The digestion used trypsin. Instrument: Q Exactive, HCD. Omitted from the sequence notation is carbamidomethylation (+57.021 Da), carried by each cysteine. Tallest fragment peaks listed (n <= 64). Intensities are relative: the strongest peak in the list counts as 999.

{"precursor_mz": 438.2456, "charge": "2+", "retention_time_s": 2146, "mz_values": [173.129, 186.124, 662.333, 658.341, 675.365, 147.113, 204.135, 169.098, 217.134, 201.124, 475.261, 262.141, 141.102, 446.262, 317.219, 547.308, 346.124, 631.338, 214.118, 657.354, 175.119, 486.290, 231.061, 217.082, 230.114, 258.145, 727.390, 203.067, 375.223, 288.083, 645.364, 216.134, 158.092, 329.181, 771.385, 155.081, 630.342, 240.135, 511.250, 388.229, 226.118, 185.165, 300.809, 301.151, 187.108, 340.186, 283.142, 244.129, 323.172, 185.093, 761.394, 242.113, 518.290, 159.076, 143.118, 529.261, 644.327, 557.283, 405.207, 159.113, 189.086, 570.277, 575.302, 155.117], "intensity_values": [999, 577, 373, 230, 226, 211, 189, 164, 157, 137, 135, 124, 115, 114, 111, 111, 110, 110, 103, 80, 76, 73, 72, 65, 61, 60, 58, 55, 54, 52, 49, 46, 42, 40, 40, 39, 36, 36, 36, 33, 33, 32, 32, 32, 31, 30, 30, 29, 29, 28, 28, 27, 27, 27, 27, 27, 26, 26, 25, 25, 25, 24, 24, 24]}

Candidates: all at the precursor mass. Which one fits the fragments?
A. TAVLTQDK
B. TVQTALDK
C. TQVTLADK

Option B.

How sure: near certain
What each peak is: a2 173.13, y6-NH3 658.34, y6 675.37, y1 147.11, b2 201.12, y2 262.14, y4 446.26, y5 547.31, y6-H2O 657.35, y3 375.22, b3 329.18, y2-H2O 244.13
Probable second peptide in the scan: NVSEELGK (2+, m/z 438.23): y2 204.14, b2 214.12, b3 301.15, y3 317.22, y5 575.30, y6 662.33